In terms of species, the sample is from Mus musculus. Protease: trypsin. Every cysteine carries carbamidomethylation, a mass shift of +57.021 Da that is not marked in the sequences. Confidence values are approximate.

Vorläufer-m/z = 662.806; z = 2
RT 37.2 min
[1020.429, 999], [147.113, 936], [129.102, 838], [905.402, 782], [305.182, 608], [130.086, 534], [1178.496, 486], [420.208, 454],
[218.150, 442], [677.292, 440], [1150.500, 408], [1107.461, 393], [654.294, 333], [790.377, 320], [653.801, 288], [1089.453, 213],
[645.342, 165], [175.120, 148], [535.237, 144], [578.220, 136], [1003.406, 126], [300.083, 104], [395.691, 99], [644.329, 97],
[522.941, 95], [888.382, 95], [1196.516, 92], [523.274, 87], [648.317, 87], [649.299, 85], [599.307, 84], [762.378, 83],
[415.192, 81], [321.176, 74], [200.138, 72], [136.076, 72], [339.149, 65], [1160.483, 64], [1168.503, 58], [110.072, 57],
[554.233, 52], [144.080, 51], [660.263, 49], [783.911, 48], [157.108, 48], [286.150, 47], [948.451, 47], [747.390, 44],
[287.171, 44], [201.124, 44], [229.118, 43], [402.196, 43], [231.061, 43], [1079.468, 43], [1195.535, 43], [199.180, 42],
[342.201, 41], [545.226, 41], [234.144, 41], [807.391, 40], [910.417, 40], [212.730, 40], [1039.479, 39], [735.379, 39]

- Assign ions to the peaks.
  - 129.102: y1-H2O
- 130.086: y1-NH3
- 147.113: y1
- 200.138: y2-H2O
- 201.124: y2-NH3
- 218.150: y2
- 229.118: internal LD
- 231.061: internal DD
- 286.150: b2
- 287.171: y3-H2O
- 305.182: y3
- 339.149: b5++
- 395.691: b6++
- 402.196: y4-H2O
- 415.192: b3
- 420.208: y4
- 535.237: y5
- 545.226: b9-H2O++
- 554.233: b9++
- 578.220: b4
- 648.317: y6
- 649.299: a5
- 653.801: precursor-H2O++
- 654.294: precursor-NH3++
- 660.263: b5-NH3
- 677.292: b5
- 747.390: y7
- 762.378: a6
- 790.377: b6
- 888.382: b7-NH3
- 905.402: b7
- 910.417: y8
- 1003.406: b8-NH3
- 1020.429: b8
- 1079.468: a9
- 1089.453: b9-H2O
- 1107.461: b9
- 1150.500: y10-H2O
- 1160.483: b10-H2O
- 1168.503: y10
- 1178.496: b10

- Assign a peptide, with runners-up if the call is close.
  REEM(diox)VLDDSAK - 90%

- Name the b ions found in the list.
  b2, b3, b4, b5, b6, b7, b8, b9 and b10.